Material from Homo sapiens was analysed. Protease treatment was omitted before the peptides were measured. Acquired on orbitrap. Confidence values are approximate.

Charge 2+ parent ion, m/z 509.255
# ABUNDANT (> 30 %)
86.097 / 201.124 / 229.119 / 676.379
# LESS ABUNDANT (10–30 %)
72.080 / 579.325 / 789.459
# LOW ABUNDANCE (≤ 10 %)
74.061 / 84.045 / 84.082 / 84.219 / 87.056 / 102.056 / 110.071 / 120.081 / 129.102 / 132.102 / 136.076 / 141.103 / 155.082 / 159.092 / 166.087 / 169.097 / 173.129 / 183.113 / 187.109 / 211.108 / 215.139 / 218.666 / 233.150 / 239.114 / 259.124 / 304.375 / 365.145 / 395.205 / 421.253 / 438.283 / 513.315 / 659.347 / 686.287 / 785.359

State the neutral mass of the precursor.
Neutral mass: 1016.495 Da; formula: (m/z − 1.00728) × 2.

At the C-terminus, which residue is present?
The residue is leucine or isoleucine (L/I).

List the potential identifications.
THEGFNVTL
ID confidence: firm

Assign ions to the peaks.
| m/z | ion |
|---|---|
| 72.080 | immonium V |
| 74.061 | a1+ |
| 84.045 | immonium E-H2O |
| 86.097 | immonium L/I |
| 87.056 | immonium N |
| 102.056 | immonium E |
| 110.071 | immonium H |
| 120.081 | immonium F |
| 132.102 | y1+ |
| 215.139 | y2-H2O+ |
| 233.150 | y2+ |
| 239.114 | b2+ |
| 686.287 | b6+ |
| 785.359 | b7+ |